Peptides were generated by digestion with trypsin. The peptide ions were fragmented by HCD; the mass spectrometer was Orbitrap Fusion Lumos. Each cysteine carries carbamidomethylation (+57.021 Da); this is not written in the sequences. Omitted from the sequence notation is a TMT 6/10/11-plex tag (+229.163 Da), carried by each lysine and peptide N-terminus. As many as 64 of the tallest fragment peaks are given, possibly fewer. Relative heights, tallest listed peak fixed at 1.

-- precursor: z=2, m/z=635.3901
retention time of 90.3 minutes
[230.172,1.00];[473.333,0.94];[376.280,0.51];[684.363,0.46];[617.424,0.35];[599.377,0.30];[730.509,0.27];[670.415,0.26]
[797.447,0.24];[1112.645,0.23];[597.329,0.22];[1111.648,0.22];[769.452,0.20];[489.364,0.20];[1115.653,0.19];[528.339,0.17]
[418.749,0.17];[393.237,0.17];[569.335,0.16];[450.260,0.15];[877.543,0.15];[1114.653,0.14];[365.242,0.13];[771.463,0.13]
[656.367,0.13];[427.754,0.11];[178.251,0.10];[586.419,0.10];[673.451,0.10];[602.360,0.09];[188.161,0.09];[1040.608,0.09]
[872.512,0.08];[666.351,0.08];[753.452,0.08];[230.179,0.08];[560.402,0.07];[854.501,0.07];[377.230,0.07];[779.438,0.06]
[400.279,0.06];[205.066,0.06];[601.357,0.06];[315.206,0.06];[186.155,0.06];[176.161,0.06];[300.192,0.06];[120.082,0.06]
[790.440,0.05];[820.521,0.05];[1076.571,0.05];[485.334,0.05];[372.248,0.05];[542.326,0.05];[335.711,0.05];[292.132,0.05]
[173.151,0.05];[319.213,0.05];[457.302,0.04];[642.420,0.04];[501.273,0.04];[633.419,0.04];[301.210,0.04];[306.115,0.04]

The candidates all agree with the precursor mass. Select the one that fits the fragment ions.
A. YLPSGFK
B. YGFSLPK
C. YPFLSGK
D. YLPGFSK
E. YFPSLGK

YGFSLPK, choice B. b and y ions that find a matching peak: 3 for A, 11 for B, 4 for C, 3 for D and 4 for E.

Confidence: 0.99
Ions assigned: 120.082 (Imm-F), 230.172 (cleaved tag), 292.132 (int. GFS), 365.242 (a1), 376.280 (y1), 393.237 (b1), 450.260 (b2), 473.333 (y2), 569.335 (a3), 586.419 (y3), 597.329 (b3), 656.367 (a4), 666.351 (b4-H2O), 673.451 (y4), 684.363 (b4), 769.452 (a5), 779.438 (b5-H2O), 797.447 (b5), 820.521 (y5), 877.543 (y6)